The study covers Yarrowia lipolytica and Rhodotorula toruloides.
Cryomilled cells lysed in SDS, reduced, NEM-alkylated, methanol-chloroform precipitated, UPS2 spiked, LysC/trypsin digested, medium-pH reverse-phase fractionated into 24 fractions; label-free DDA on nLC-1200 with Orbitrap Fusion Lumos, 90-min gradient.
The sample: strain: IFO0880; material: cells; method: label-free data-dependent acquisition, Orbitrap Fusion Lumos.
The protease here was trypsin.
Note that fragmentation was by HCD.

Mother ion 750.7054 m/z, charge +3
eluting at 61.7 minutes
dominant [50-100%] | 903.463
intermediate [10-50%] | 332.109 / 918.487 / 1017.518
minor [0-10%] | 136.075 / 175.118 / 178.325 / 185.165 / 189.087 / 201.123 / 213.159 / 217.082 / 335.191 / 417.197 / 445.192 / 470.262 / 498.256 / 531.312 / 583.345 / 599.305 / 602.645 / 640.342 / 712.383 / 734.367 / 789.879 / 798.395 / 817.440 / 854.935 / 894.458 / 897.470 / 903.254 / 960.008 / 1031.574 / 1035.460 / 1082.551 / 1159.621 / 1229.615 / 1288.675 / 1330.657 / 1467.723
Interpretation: SEDIPLQHTFNAGQITWHR
Reliability: high, 99%
Modifications: none | Monoisotopic mass: 2249.0978 Da | Mass error: -1.5 ppm | Matched intensity: 77% | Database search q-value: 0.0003 | Neutral mass: 2249.094 Da | Residues the ladder does not order: S1-E2, N11-A12, G13-Q14, W17-H18
Peak labels: [(903.463, "y15^2"), (332.109, "b3"), (1017.518, "y17^2"), (217.082, "b2"), (894.458, "y15-H2O^2"), (417.197, "a4"), (599.305, "y4"), (189.087, "a2"), (960.008, "y16^2"), (734.367, "y12^2"), (897.470, "y7"), (712.383, "y5"), (1082.551, "y9"), (854.935, "y14^2"), (1330.657, "y11"), (798.395, "y13^2"), (1467.723, "y12"), (1229.615, "y10"), (175.118, "y1"), (498.256, "y3"), (445.192, "b4"), (640.342, "y16^3"), (789.879, "y13-NH3^2")]
Probably mixed in: VLEQLTGQTPVTSK/2 at m/z 750.92, with b2 213.159, y3 335.191, b4 470.262, y5 531.312, b5 583.345, y8 817.440, y9 918.487, y10 1031.574, y12 1288.675